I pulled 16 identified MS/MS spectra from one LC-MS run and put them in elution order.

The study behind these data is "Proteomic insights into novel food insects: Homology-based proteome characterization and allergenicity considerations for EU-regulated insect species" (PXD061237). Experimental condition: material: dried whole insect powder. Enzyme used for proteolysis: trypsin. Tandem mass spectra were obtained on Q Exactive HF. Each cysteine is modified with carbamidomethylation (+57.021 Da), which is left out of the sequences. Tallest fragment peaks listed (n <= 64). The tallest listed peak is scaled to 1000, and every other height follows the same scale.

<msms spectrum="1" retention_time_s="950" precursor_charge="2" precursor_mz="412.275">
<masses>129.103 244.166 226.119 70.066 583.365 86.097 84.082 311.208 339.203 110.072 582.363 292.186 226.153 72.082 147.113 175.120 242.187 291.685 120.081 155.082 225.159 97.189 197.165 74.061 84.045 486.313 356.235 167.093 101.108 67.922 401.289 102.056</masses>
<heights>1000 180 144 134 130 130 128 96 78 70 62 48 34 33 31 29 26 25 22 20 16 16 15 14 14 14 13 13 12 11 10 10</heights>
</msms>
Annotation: 70.066 -> Imm-P, 84.045 -> Imm-Q-NH3, 84.082 -> Imm-K-NH3, 86.097 -> Imm-L/I, 101.108 -> a1, 129.103 -> y1-H2O, 147.113 -> y1, 225.159 -> b2-NH3, 226.153 -> y2-H2O, 242.187 -> b2, 244.166 -> y2, 291.685 -> y5++, 339.203 -> internal-PIQ, 582.363 -> y5
Match: KIPIQPK
Conf.: 0.85
Modified residues: none | Order taken from the database: K1-I2, P3-Q5

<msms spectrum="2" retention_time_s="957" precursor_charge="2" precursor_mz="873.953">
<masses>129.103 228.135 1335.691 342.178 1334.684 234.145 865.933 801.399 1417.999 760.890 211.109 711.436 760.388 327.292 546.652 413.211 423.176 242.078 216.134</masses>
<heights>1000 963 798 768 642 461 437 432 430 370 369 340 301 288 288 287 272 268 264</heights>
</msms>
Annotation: 129.103 -> y1-H2O, 211.109 -> b2-NH3, 216.134 -> y2-H2O, 228.135 -> b2, 234.145 -> y2, 342.178 -> b3, 413.211 -> b4, 760.388 -> y13++, 760.890 -> y13++ iso1, 1334.684 -> y11, 1335.691 -> y11 iso1
Match: VQNAPHNFDFSKKSK
Conf.: 0.90
Modified residues: none | Order taken from the database: V1-Q2, P5-K13, S14-K15

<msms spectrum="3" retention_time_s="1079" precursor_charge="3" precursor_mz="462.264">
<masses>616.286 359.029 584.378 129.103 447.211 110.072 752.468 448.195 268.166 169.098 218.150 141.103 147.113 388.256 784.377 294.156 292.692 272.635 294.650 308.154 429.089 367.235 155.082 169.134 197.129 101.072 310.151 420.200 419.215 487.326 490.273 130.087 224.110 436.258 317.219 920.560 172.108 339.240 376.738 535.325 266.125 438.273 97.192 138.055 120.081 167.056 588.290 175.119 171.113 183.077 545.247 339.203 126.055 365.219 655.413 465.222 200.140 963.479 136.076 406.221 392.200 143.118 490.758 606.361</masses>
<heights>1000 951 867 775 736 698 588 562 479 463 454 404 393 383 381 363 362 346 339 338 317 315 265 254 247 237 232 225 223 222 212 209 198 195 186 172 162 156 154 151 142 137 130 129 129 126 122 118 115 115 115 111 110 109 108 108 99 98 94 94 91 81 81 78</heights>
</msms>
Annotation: 101.072 -> a1, 110.072 -> Imm-H, 129.103 -> y1-H2O, 130.087 -> y1-NH3, 141.103 -> internal-PA-CO, 143.118 -> internal-VA-CO, 147.113 -> y1, 169.098 -> internal-PA, 169.134 -> internal-PV-CO, 171.113 -> internal-VA, 172.108 -> a2, 183.077 -> b2-NH3, 197.129 -> internal-PV, 200.140 -> y2-H2O, 218.150 -> y2, 224.110 -> b5-H2O++, 266.125 -> internal-GAH, 268.166 -> internal-APV, 272.635 -> b6-H2O++, 292.692 -> y6++, 308.154 -> b7-H2O++, 310.151 -> b4-H2O, 317.219 -> y3, 339.203 -> internal-APVA, 365.219 -> internal-PAPV, 367.235 -> internal-PVAV, 376.738 -> y8++, 388.256 -> y4, 392.200 -> b9-H2O++, 436.258 -> internal-PAPVA, 438.273 -> internal-PVAVA, 447.211 -> b5-H2O, 448.195 -> b5-NH3, 465.222 -> b5, 487.326 -> y5, 535.325 -> internal-PAPVAV, 545.247 -> b6-NH3, 584.378 -> y6, 616.286 -> b7-NH3, 655.413 -> y7, 752.468 -> y8, 784.377 -> b9-NH3, 920.560 -> y10
Match: QAGAHPAPAPVAVAK
Conf.: 0.99
Modified residues: none | Order taken from the database: Q1-H5, P6-A7

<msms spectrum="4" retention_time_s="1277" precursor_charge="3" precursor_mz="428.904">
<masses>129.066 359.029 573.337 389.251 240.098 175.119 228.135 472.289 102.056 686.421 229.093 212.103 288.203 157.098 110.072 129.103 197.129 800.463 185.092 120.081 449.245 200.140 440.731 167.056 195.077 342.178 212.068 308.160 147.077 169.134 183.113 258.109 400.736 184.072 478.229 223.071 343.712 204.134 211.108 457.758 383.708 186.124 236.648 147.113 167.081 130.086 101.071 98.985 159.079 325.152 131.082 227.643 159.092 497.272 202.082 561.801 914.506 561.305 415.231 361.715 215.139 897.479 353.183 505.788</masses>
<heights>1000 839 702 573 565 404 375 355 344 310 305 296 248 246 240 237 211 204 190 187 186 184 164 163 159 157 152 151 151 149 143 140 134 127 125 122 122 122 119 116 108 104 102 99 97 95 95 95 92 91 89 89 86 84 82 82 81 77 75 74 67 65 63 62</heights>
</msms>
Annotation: 101.071 -> a1, 102.056 -> Imm-E, 129.103 -> y1-H2O, 130.086 -> y1-NH3, 131.082 -> y2++, 147.113 -> y1, 240.098 -> b2-NH3, 400.736 -> y7++, 505.788 -> y9-H2O++, 573.337 -> y5, 800.463 -> y7
Match: QQVELNNVVNK
Conf.: 0.85
Modified residues: none | Order taken from the database: Q1-E4, L5-N6, N7-V9

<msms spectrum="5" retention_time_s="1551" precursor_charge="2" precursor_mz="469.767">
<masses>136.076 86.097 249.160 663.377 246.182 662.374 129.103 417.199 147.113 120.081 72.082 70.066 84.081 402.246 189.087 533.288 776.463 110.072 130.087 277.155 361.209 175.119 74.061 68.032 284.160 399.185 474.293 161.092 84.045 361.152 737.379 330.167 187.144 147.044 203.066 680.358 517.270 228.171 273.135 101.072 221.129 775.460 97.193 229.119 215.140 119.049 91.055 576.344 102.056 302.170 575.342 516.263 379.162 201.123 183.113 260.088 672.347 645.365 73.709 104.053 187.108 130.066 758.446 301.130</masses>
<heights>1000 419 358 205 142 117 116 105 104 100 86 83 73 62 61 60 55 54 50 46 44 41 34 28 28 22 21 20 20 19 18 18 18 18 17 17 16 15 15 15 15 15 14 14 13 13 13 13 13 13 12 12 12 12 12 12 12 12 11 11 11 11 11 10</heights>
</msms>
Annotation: 72.082 -> Imm-V, 74.061 -> Imm-T, 84.081 -> Imm-K-NH3, 86.097 -> Imm-L/I, 129.103 -> y1-H2O, 130.087 -> y1-NH3, 136.076 -> Imm-Y, 147.113 -> y1, 161.092 -> internal-ST-CO, 183.113 -> internal-LS-H2O, 187.144 -> internal-TL-CO, 189.087 -> internal-ST, 201.123 -> internal-LS, 215.140 -> internal-TL, 228.171 -> y2-H2O, 229.119 -> internal-LD, 246.182 -> y2, 249.160 -> a2, 277.155 -> b2, 284.160 -> internal-LST-H2O, 302.170 -> internal-LST, 330.167 -> internal-TLD, 361.209 -> y3, 417.199 -> internal-STLD, 474.293 -> y4, 575.342 -> y5, 662.374 -> y6, 775.460 -> y7
Match: YLSTLDVK
Conf.: 0.99
Modified residues: none | Order taken from the database: none

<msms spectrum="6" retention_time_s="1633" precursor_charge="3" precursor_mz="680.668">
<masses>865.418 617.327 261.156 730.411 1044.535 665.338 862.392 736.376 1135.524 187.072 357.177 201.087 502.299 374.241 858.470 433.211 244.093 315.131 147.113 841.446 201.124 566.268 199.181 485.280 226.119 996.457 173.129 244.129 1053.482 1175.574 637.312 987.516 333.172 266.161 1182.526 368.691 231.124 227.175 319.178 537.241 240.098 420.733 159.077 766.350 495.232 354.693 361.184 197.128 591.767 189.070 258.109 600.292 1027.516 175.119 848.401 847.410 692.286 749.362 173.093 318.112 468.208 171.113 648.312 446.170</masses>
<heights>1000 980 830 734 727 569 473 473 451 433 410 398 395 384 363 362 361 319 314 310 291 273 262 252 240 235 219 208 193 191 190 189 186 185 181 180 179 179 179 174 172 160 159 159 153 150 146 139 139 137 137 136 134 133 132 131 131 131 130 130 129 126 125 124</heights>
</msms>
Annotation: 147.113 -> y1, 159.077 -> internal-DA-CO, 171.113 -> internal-AV, 173.093 -> internal-AE-CO, 187.072 -> internal-DA, 189.070 -> internal-MG, 201.087 -> internal-AE, 240.098 -> internal-EQ-H2O, 244.093 -> internal-DQ, 244.129 -> y2-NH3, 258.109 -> internal-EQ, 261.156 -> y2, 266.161 -> b2, 315.131 -> internal-GEQ, 318.112 -> internal-EMG, 333.172 -> b6++, 357.177 -> internal-QID, 368.691 -> b7++, 374.241 -> y3, 420.733 -> y7-H2O++, 433.211 -> b8++, 446.170 -> internal-MGEQ, 495.232 -> b4, 502.299 -> y4, 566.268 -> b5, 591.767 -> b11++, 617.327 -> y5, 648.312 -> b6-NH3, 665.338 -> b6, 730.411 -> y6, 736.376 -> b7, 841.446 -> y7-NH3, 847.410 -> b8-H2O, 858.470 -> y7, 865.418 -> b8, 987.516 -> y8, 996.457 -> b9, 1027.516 -> y9-NH3, 1044.535 -> y9, 1053.482 -> b10, 1175.574 -> y10, 1182.526 -> b11
Match: KHNDAVAEMGEQIDQLNK
Conf.: 0.99
Modified residues: none | Order taken from the database: K1-H2, N3-D4

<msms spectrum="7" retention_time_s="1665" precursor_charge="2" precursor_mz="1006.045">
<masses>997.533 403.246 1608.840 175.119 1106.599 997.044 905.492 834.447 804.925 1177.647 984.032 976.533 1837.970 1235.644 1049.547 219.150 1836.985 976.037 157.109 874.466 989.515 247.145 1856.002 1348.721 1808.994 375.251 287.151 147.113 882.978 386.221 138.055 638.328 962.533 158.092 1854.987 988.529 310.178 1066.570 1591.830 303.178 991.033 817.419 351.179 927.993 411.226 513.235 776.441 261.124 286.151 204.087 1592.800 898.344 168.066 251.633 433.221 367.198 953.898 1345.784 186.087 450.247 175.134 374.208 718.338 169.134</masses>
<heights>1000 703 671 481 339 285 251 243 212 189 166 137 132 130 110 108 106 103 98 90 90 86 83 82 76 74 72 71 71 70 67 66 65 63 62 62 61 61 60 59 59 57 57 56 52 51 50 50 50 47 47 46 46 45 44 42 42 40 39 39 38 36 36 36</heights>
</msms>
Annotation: 157.109 -> y1-H2O, 158.092 -> y1-NH3, 175.119 -> y1, 219.150 -> a2, 247.145 -> b2, 261.124 -> internal-PY, 286.151 -> y2-NH3, 303.178 -> y2, 374.208 -> internal-PYL, 375.251 -> a3, 386.221 -> b3-NH3, 403.246 -> b3, 433.221 -> y3-NH3, 450.247 -> y3, 638.328 -> y5, 776.441 -> b6, 804.925 -> y14++, 817.419 -> y7-NH3, 834.447 -> y7, 874.466 -> y15-NH3++, 882.978 -> y15++, 905.492 -> b7, 962.533 -> y8, 997.044 -> p-H2O++, 997.533 -> p-NH3++, 1049.547 -> b9, 1106.599 -> y10, 1177.647 -> b10, 1235.644 -> y11, 1348.721 -> y12, 1591.830 -> y14-NH3, 1608.840 -> y14, 1836.985 -> b16
Match: VFRPYLEGSKPVSTFQR
Conf.: 0.99
Modified residues: none | Order taken from the database: V1-F2, P4-Y5, G8-S9, P11-V12, S13-T14

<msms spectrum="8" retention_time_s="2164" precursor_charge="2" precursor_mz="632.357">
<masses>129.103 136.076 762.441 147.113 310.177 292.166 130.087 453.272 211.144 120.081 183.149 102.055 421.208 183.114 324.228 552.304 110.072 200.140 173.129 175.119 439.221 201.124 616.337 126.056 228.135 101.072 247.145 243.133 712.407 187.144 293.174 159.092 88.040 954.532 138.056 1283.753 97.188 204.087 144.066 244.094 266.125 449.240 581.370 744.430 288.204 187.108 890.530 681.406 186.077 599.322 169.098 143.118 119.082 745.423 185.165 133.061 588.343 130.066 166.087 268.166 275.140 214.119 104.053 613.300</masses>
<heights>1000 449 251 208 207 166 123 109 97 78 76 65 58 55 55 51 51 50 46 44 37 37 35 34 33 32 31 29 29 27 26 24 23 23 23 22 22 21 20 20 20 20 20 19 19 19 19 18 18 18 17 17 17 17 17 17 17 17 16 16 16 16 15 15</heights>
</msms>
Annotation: 101.072 -> Imm-Q, 102.055 -> Imm-E, 129.103 -> y1-H2O, 130.087 -> y1-NH3, 136.076 -> Imm-Y, 147.113 -> y1, 183.114 -> a2, 292.166 -> y2-H2O, 310.177 -> y2, 324.228 -> internal-PIL, 421.208 -> y3-H2O, 439.221 -> y3, 453.272 -> internal-PILE, 552.304 -> y4, 599.322 -> b5, 616.337 -> internal-PILEY, 712.407 -> b6, 744.430 -> y6-H2O, 762.441 -> y6, 890.530 -> y7, 954.532 -> b8
Match: [Gln->pyro-Glu]-QVYKPILEYK
Conf.: 0.99
Modified residues: cyclisation to pyroglutamate on the N-terminus | Order taken from the database: Q1-Y3

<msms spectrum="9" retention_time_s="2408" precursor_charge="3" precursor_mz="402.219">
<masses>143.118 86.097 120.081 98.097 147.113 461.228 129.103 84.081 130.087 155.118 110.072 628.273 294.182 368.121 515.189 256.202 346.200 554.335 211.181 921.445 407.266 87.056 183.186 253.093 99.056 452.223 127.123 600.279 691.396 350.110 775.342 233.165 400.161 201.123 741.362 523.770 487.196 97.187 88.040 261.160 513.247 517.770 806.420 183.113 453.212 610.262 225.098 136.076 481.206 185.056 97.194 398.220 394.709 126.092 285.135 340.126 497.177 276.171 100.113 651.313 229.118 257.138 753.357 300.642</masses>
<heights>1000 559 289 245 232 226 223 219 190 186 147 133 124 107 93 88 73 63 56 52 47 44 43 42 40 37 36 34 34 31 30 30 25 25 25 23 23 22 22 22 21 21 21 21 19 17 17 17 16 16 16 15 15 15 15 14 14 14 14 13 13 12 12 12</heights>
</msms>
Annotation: 84.081 -> Imm-K-NH3, 86.097 -> Imm-L/I, 88.040 -> Imm-D, 110.072 -> Imm-H, 120.081 -> Imm-F, 129.103 -> y1-H2O, 130.087 -> y1-NH3, 143.118 -> a2, 147.113 -> y1, 201.123 -> internal-LD-CO, 229.118 -> internal-LD, 233.165 -> internal-FI-CO, 256.202 -> a3, 257.138 -> internal-FH-CO, 261.160 -> internal-FI, 285.135 -> internal-FH, 346.200 -> y5++, 394.709 -> y6-H2O++, 398.220 -> internal-HFI, 400.161 -> internal-DFH, 407.266 -> y3, 452.223 -> y7-H2O++, 461.228 -> y7++, 515.189 -> internal-DDFH, 517.770 -> y8++, 691.396 -> y5, 806.420 -> y6, 921.445 -> y7
Match: LGLDDFHFIK
Conf.: 0.90
Other contenders: LGLDDHFFIK, 0.05
These differ by one swap of neighbours.
Modified residues: none | Order taken from the database: L1-G2, F6-H7, F8-I9

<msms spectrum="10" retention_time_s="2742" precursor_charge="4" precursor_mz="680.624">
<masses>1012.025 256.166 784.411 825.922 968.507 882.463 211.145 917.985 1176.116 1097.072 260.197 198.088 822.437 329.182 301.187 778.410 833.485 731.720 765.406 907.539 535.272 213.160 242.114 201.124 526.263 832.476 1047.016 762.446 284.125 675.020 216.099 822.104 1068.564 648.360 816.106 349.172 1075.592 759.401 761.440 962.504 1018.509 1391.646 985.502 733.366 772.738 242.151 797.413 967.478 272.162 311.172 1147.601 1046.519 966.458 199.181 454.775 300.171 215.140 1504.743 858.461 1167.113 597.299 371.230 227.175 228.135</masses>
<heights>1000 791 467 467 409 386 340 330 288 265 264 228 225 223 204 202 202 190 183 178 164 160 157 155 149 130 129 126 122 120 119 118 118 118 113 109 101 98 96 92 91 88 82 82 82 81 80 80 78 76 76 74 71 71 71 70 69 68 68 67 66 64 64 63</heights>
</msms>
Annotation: 198.088 -> internal-GTG-H2O, 201.124 -> internal-LS, 213.160 -> internal-VI, 216.099 -> internal-GTG, 242.151 -> internal-AIG, 256.166 -> b3, 260.197 -> y2, 272.162 -> internal-IGT, 329.182 -> internal-IGTG, 371.230 -> y3-H2O, 675.020 -> y18+++, 731.720 -> y20+++, 733.366 -> y12++, 765.406 -> y21+++, 784.411 -> y22+++, 797.413 -> y13++, 822.104 -> y23+++, 822.437 -> y23+++ iso1, 825.922 -> y14++, 858.461 -> b25+++, 882.463 -> y15++, 917.985 -> y16++, 968.507 -> y17++, 1012.025 -> y18++, 1068.564 -> y19++, 1097.072 -> y20++, 1147.601 -> y21++, 1167.113 -> y22-H2O++, 1176.116 -> y22++
Match: GVVIGTGLSTAIGKIRTEMSETEEIK
Conf.: 0.99
Modified residues: none | Order taken from the database: G1-V3, I15-E24

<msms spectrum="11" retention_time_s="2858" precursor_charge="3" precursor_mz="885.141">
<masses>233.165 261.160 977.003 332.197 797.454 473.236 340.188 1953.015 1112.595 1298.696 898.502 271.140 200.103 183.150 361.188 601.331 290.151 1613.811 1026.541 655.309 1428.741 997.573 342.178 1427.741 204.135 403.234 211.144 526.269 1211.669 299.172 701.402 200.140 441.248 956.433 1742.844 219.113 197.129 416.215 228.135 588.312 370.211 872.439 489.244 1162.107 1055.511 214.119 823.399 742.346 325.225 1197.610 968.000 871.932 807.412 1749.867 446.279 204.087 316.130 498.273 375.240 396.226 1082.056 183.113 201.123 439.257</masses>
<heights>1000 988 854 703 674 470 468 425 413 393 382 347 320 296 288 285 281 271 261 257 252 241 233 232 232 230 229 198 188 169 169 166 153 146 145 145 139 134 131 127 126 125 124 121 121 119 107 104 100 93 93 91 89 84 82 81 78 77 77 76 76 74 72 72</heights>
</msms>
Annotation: 183.113 -> internal-VT-H2O, 183.150 -> internal-PI-CO, 197.129 -> internal-VP, 200.140 -> internal-AK, 201.123 -> internal-VT, 204.135 -> y2, 211.144 -> internal-PI, 214.119 -> internal-AAA, 219.113 -> internal-FA, 233.165 -> a2, 261.160 -> b2, 290.151 -> internal-FAA, 316.130 -> internal-EW, 325.225 -> internal-KVP, 332.197 -> b3, 340.188 -> internal-PIE, 361.188 -> internal-FAAA, 375.240 -> a4, 403.234 -> b4, 416.215 -> y4, 439.257 -> internal-VPIE, 473.236 -> y5, 526.269 -> internal-PIEW, 601.331 -> y6, 655.309 -> internal-PIEWE, 742.346 -> internal-PIEWES, 797.454 -> y8, 807.412 -> y15++, 871.932 -> y16++, 872.439 -> y16++ iso1, 898.502 -> y9, 968.000 -> y18-H2O++, 977.003 -> y18++, 997.573 -> y10, 1026.541 -> y19++, 1112.595 -> y11, 1211.669 -> y12, 1298.696 -> y13, 1427.741 -> y14, 1428.741 -> y14 iso1, 1613.811 -> y15, 1953.015 -> y18
Match: IFAAAKVPIEWESVDVTPVKGPDGK
Conf.: 0.99
Modified residues: none | Order taken from the database: I1-F2, A5-K6, P8-I9, P18-V19, P22-D23, G24-K25

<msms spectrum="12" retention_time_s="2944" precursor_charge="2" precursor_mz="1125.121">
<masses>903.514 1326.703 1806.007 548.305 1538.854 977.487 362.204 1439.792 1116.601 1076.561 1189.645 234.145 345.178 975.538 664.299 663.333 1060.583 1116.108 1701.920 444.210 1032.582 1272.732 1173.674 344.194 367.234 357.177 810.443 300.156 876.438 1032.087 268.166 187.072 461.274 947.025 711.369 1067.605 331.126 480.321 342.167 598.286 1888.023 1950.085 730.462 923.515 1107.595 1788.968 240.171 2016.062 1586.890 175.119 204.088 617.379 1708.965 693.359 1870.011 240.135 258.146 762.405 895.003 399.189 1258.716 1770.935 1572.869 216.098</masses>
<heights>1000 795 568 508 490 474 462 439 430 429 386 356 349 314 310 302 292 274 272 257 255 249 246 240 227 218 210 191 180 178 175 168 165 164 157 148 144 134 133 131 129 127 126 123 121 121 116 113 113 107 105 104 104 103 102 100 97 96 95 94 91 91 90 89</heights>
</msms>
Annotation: 187.072 -> b2, 216.098 -> internal-TN, 234.145 -> y2, 240.135 -> internal-IGS-H2O, 258.146 -> internal-IGS, 268.166 -> internal-PGI, 300.156 -> b3, 344.194 -> y3-H2O, 345.178 -> y3-NH3, 357.177 -> b4, 362.204 -> y3, 367.234 -> internal-PGIV, 444.210 -> b5, 461.274 -> y4, 480.321 -> internal-PGIVL, 548.305 -> y5, 598.286 -> b7, 617.379 -> internal-PGIVLH, 663.333 -> y6, 693.359 -> b8-H2O, 711.369 -> b8, 762.405 -> y7, 810.443 -> b9, 876.438 -> y8, 895.003 -> y17-NH3++, 903.514 -> y17++, 923.515 -> b10, 947.025 -> y18++, 975.538 -> y19++, 977.487 -> y9, 1032.087 -> y20++, 1032.582 -> a11, 1060.583 -> b11, 1067.605 -> y21++, 1076.561 -> y10, 1116.108 -> p-H2O++, 1116.601 -> p-NH3++, 1173.674 -> b12, 1189.645 -> y11, 1272.732 -> b13, 1326.703 -> y12, 1439.792 -> y13, 1538.854 -> y14, 1586.890 -> b16, 1701.920 -> b17, 1708.965 -> y16, 1770.935 -> b18-H2O, 1788.968 -> b18, 1806.007 -> y17, 1870.011 -> b19-H2O, 1888.023 -> b19, 1950.085 -> y19, 2016.062 -> b20
Match: DAIGSPGIVLHLVTNVDSVQSK
Conf.: 0.99
Modified residues: none | Order taken from the database: S21-K22

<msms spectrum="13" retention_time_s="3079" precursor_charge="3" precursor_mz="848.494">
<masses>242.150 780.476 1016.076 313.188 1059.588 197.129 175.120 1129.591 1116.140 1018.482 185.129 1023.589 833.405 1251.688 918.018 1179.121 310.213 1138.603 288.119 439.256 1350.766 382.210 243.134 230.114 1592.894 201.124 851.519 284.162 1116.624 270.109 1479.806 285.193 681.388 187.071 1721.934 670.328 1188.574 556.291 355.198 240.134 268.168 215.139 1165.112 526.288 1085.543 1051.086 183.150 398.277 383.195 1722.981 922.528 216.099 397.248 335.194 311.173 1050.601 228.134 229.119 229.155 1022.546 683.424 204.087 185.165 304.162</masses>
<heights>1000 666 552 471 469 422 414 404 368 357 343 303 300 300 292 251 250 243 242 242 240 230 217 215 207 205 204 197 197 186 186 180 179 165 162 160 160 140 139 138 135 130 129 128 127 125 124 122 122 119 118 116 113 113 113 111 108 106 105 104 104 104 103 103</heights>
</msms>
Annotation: 242.150 -> b3, 284.162 -> internal-SPV, 285.193 -> a4, 310.213 -> internal-PVI, 313.188 -> b4, 335.194 -> y3, 397.248 -> internal-LSPV, 439.256 -> internal-PVIE, 681.388 -> internal-PVIELE, 918.018 -> y16++, 1016.076 -> y18++, 1023.589 -> y9, 1050.601 -> y19-H2O++, 1051.086 -> y19-NH3++, 1059.588 -> y19++, 1116.140 -> y20++, 1138.603 -> y10, 1251.688 -> y11, 1350.766 -> y12, 1479.806 -> y13, 1592.894 -> y14, 1721.934 -> y15
Match: AGLALSPVIELEVLDGDKFKLTSK
Conf.: 0.99
Modified residues: none | Order taken from the database: A1-L3, P7-V8, G16-L21, T22-K24

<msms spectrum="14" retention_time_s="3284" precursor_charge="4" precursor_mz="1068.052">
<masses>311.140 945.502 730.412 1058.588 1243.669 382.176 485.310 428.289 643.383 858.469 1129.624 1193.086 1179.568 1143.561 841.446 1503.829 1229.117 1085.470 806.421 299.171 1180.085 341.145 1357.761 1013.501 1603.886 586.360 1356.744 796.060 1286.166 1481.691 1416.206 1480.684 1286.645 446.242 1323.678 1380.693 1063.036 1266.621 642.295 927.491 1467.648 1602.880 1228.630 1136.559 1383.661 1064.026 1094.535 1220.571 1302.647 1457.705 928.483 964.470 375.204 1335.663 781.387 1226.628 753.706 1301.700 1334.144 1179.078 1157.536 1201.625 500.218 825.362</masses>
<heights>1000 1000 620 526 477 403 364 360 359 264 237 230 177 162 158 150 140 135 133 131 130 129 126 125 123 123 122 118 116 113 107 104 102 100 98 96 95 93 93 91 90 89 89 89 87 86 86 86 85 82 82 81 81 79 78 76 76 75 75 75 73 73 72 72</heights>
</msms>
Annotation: 299.171 -> internal-QAV, 311.140 -> b2, 341.145 -> internal-PEN, 375.204 -> internal-FIN, 382.176 -> b3, 428.289 -> y4, 446.242 -> internal-FINA, 485.310 -> y5, 586.360 -> y6, 642.295 -> b5, 643.383 -> y7, 730.412 -> y8, 841.446 -> y9-NH3, 858.469 -> y9, 927.491 -> y10-H2O, 928.483 -> y10-NH3, 945.502 -> y10, 1058.588 -> y11, 1129.624 -> y12, 1243.669 -> y13, 1334.144 -> b22++, 1356.744 -> y14, 1383.661 -> b23++, 1503.829 -> y15, 1602.880 -> y16, 1603.886 -> y16 iso1
Match: FYAPYPENPHSYPQAVKYTQWVVFINALSQSGTGPAIK
Conf.: 0.90
Modified residues: none | Order taken from the database: F1-Y2, P4-Y5, P6-V22, P35-K38

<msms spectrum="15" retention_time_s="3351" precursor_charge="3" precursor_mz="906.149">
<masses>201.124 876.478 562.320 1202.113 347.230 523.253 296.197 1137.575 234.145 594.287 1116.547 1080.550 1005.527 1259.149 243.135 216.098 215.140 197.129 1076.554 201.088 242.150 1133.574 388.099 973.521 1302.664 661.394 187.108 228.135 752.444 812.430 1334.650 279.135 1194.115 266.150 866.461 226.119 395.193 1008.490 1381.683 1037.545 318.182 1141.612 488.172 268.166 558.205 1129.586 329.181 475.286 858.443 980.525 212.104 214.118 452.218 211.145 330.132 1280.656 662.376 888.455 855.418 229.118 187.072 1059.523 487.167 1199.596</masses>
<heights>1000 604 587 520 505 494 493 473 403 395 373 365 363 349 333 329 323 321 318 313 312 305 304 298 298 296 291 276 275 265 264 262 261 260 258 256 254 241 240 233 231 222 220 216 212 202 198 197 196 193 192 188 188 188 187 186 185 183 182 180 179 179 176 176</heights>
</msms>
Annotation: 187.108 -> internal-VS, 201.088 -> internal-EA, 201.124 -> b2, 215.140 -> internal-IE-CO, 216.098 -> internal-SQ, 228.135 -> internal-QV, 229.118 -> internal-DL, 234.145 -> y2, 242.150 -> internal-QL, 243.135 -> internal-IE, 296.197 -> b3-H2O, 329.181 -> internal-SQL, 330.132 -> internal-EEA, 347.230 -> y3, 475.286 -> y4, 562.320 -> y5, 594.287 -> y11-H2O++, 661.394 -> y6, 812.430 -> b14-NH3++, 855.418 -> b8-NH3, 866.461 -> y15++, 876.478 -> y8, 1005.527 -> y9, 1059.523 -> y10-NH3, 1076.554 -> y10, 1080.550 -> y19++, 1137.575 -> y20++, 1141.612 -> b10, 1202.113 -> y21++, 1334.650 -> y12
Match: LSIENSDLLRQLEEAESQVSQLSK
Conf.: 0.99
Modified residues: none | Order taken from the database: L1-S2, S6-L9, Q11-L12, S17-Q18, S23-K24

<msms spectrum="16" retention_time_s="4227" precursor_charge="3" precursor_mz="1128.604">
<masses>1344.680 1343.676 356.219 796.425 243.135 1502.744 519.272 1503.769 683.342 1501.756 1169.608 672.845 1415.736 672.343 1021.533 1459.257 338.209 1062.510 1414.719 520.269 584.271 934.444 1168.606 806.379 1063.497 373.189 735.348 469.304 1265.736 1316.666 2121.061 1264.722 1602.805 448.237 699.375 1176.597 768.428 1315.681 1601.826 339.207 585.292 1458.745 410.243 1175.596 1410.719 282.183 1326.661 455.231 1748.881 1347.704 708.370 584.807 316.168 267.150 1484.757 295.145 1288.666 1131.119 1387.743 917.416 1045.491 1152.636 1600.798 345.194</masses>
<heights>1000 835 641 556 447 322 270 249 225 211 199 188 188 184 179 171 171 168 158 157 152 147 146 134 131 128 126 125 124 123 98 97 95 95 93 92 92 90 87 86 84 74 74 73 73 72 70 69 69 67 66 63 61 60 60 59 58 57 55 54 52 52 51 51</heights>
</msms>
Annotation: 243.135 -> b2, 282.183 -> internal-PAL, 338.209 -> b3-H2O, 339.207 -> internal-LPQ, 356.219 -> b3, 373.189 -> internal-PQF, 410.243 -> internal-PALQ, 448.237 -> y3, 455.231 -> internal-PPPY, 469.304 -> b4, 519.272 -> y4, 584.271 -> internal-PPPYE, 672.343 -> y12++, 672.845 -> y12++ iso1, 683.342 -> internal-PPPYEV, 699.375 -> internal-PPYEVL, 735.348 -> y6, 806.379 -> y7, 917.416 -> y8-NH3, 934.444 -> y8, 1062.510 -> y9, 1175.596 -> y10, 1176.597 -> y10 iso1, 1264.722 -> b11, 1265.736 -> b11 iso1, 1326.661 -> y12-NH3, 1343.676 -> y12, 1344.680 -> y12 iso1, 1414.719 -> y13, 1501.756 -> y14, 1600.798 -> y15
Match: ELLLPPPYEVLPQFFVSAPALQQATDACLR
Conf.: 0.99
Modified residues: only the fixed ones | Order taken from the database: E1-L2, P5-L11, P12-F15, P19-A20, T25-D26, C28-R30